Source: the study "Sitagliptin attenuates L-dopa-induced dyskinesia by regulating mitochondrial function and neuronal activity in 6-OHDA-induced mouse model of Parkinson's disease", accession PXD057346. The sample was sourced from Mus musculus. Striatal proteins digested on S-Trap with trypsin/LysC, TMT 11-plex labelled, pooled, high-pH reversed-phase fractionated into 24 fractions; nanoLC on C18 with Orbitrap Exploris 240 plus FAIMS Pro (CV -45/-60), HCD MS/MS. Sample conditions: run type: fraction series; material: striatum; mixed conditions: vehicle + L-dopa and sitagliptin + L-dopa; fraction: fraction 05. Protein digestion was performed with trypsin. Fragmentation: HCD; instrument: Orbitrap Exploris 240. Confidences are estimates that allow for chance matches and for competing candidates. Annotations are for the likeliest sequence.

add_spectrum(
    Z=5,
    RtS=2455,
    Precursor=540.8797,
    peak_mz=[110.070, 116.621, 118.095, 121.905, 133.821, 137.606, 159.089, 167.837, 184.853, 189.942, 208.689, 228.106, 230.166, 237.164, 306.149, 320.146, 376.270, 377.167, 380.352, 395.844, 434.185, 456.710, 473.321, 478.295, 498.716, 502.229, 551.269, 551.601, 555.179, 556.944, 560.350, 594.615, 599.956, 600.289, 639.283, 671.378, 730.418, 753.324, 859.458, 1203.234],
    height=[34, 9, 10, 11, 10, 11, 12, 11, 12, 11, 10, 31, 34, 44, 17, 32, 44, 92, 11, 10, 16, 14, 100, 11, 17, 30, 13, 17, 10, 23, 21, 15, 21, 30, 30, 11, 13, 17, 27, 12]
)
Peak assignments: 376.270 [y1 +K[TMT6plex]] | 473.321 [y2 +P] | 237.164 [y2^2+] | 560.350 [y3 +S] | 502.229 [b6] | 639.283 [b7 +H] | 320.146 [b7^2+] | 753.324 [b8 +N] | 377.167 [b8^2+] | 498.716 [b10^2+ +WG] | 556.944 [b14^3+] | 599.956 [b15^3+ +E] | 671.378 [y4-H2O] | 110.070 [imm H] | 159.089 [imm W] | 230.166 [whole tag] | 600.289 [b15^3+ isotope]
Call: RGGSGSHNWGTVK[TMT6plex]DELTESPK[TMT6plex]
Assignment confidence: fairly confident
Could also be: none close
PTMs: a TMT 6/10/11-plex tag on K13 and a TMT 6/10/11-plex tag on K21
Calculated mass: 2699.4033 Da
Precursor mass error: -15.2 ppm
Backbone bonds with an ion: 9 of 20
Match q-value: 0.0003
Measured neutral mass: 2699.362 Da